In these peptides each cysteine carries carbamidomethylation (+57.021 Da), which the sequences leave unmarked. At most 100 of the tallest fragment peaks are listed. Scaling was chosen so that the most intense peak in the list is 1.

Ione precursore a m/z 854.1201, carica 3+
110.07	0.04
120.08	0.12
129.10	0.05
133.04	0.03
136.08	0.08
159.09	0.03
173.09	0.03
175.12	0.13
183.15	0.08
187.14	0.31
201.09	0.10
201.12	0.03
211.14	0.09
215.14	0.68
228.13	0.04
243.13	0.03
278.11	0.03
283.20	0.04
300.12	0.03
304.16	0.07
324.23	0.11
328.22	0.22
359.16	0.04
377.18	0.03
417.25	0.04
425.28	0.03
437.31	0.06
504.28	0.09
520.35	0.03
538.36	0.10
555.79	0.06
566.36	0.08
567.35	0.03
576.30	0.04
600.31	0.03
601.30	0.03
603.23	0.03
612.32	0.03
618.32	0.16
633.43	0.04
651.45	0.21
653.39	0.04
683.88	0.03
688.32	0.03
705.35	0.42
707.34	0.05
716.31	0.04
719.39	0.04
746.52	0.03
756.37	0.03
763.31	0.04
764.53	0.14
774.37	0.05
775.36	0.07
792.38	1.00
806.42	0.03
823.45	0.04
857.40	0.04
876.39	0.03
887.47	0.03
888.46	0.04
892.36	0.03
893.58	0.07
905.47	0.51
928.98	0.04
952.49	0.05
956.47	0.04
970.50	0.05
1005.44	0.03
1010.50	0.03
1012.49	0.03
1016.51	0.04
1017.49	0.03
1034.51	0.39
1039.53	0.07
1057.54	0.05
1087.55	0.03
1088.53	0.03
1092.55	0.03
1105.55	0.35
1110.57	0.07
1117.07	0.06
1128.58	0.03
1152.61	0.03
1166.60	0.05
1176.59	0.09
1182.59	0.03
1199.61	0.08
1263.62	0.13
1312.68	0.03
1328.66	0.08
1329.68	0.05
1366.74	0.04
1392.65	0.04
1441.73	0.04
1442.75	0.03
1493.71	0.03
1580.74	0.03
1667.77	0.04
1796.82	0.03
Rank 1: TLLPLLLESSTESAAEISSNSLER [99%]
Modifications: none; Elemental formula: C109H186N28O42; Intensity explained: 75%; Protein: E3 ubiquitin-protein ligase UBR4 (Ubr4, A2AN08); Position in protein: 1312-1335; Precursor neutral mass: 2559.338 Da; Order not fixed by the main ion series: T1-L2
Fragment assignments:
175.12	y(1)
304.16	y(2)
417.25	y(3)
504.28	y(4)
618.32	y(5)
705.35	y(6)
792.38	y(7)
905.47	y(8)
1034.51	y(9)
1105.55	y(10)
1176.59	y(11)
1263.62	y(12)
1392.65	y(13)
1493.71	y(14)
1580.74	y(15)
1667.77	y(16)
1796.82	y(17)
1117.07	y(21)++
215.14	b(2)
328.22	b(3)
425.28	b(4)
538.36	b(5)
651.45	b(6)
764.53	b(7)
893.58	b(8)
600.31	y(5)-H2O
601.30	y(5)-NH3
688.32	y(6)-NH3
775.36	y(7)-NH3
1017.49	y(9)-NH3
1087.55	y(10)-H2O
1088.53	y(10)-NH3
520.35	b(5)-H2O
633.43	b(6)-H2O
746.52	b(7)-H2O
1366.74	b(13)-H2O
187.14	a(2)
173.09	internal AE-CO
183.15	internal LP-CO
201.09	internal AE
201.12	internal IS
211.14	internal LP
243.13	internal LE
324.23	internal LLP
359.16	internal ESAA
437.31	internal LLPL
566.36	internal PLLLE
653.39	internal PLLLES

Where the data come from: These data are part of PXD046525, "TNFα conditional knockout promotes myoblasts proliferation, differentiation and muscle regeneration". The sample comes from Mus musculus. The sample: material: primary myoblasts; genotype: floxed control (Tnf flox); time: 2 days differentiation; extract: cytoplasmic protein fraction. Peptides were generated by digestion with trypsin. How were the spectra acquired? On Orbitrap Exploris 480, using HCD.